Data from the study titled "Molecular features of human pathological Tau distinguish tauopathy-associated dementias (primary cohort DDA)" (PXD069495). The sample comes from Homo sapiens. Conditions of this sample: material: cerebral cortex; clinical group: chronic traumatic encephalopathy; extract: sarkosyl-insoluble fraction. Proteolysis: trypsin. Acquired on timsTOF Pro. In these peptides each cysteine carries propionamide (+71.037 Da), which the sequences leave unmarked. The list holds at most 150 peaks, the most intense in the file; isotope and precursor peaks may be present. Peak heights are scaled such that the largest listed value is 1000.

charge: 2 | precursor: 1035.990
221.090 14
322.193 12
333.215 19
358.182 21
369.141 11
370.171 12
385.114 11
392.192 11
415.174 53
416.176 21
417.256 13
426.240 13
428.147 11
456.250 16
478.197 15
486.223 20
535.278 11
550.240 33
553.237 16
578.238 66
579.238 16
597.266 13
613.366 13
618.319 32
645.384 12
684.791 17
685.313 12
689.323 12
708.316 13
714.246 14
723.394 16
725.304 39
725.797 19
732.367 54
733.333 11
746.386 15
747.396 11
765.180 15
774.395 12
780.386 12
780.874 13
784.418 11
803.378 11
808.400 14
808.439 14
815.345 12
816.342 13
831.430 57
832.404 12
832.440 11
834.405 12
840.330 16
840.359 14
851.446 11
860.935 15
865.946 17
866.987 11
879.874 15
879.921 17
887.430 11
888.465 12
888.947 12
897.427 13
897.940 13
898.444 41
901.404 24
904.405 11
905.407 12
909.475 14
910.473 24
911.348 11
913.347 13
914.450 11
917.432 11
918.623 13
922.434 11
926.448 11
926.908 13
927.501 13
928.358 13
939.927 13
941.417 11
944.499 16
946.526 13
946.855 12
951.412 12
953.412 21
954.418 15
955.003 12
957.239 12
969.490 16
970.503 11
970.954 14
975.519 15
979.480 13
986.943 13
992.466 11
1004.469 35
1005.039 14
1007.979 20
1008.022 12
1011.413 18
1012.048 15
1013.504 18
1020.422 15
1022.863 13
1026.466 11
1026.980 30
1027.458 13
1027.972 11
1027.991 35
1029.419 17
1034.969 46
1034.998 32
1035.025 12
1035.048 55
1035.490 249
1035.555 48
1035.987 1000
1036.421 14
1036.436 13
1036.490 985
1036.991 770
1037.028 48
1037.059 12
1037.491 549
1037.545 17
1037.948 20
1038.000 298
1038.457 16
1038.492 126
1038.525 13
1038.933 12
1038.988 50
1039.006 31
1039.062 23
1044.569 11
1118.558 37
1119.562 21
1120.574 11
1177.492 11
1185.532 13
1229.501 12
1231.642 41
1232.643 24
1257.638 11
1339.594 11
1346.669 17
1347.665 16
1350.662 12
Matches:
- GYGHYFDLCLVNSNLER (secure)
Monoisotopic mass: 2069.9629 Da
Matched intensity: 62%
Source protein: MAGUK p55 subfamily member 2 (MPP2, Q14168)
Measured neutral mass: 2069.965 Da
Order not shown by the fragments: G1-Y2, S13-R17
Peak labels: prec++ (1035.99) | prec++ iso1 (1036.49) | prec++ iso2 (1036.99) | prec++ iso3 (1037.49) | b5 (578.24) | y7 (831.43) | y6 (732.37) | b4 (415.17) | y10 (1231.64) | b6 (725.30) | y9 (1118.56) | a5 (550.24) | y5 (618.32) | prec-H2O++ (1026.98) | y10 iso1 (1232.64) | y9 iso1 (1119.56) | b8 (953.41) | b4 iso1 (416.18) | y11 (1346.67) | b5 iso1 (579.24) | y11 iso1 (1347.67) | b7 (840.33) | y8 (944.50) | b8 iso1 (954.42) | b2 (221.09) | y8-NH3 (927.50) | y14++ (897.43) | b16-H2O++ (939.93) | prec-NH3++ (1027.46) | y15-NH3++ (917.43) | y9 iso2 (1120.57) | b11 (1339.59) | y7 iso1 (832.44)